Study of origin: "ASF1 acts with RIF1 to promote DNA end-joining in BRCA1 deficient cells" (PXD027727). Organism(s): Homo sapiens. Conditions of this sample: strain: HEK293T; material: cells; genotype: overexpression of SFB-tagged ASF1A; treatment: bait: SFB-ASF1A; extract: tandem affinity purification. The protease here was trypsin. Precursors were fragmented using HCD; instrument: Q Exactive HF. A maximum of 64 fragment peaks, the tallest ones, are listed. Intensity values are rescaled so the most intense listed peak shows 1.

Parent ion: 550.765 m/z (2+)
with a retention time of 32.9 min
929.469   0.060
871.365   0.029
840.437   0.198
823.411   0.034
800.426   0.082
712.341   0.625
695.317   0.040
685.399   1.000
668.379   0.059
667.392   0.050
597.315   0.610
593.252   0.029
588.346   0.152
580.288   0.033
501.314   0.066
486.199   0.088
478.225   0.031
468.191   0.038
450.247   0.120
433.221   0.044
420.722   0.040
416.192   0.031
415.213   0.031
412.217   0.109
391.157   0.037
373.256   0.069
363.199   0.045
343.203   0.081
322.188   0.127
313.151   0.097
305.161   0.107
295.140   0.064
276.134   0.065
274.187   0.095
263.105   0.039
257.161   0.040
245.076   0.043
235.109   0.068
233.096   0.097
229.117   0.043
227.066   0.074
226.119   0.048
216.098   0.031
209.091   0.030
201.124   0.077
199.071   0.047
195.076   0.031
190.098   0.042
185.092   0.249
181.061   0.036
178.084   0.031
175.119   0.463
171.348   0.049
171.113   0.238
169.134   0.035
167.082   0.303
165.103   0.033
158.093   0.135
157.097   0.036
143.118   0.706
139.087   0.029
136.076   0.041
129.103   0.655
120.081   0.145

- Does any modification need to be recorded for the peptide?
  No modification to report.

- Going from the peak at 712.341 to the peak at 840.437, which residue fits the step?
  The gap equals 128.096 and corresponds to lysine (K), which has a residue mass of 128.095.

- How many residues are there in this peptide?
  A total of 8 residues.

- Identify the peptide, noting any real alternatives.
  EMKDFQFR
Chance of being right: 99%
Close rivals: n/a

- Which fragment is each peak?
  * 712.341 = y_5
* 597.315 = y_4
* 175.119 = y_1
* 840.437 = y_6
* 120.081 = immonium F
* 158.093 = y_1-17
* 322.188 = y_2
* 450.247 = y_3
* 305.161 = y_2-17
* 233.096 = a_2
* 486.199 = b_4-18
* 433.221 = y_3-17
* 695.317 = y_5-17
* 420.722 = y_6^2+
* 823.411 = y_6-17
* 580.288 = y_4-17
Likely co-fragmented peptide: VEFMDDTSR (2+), giving b_2 229.117, y_3 363.199, y_4 478.225, y_5 593.252, y_7 871.365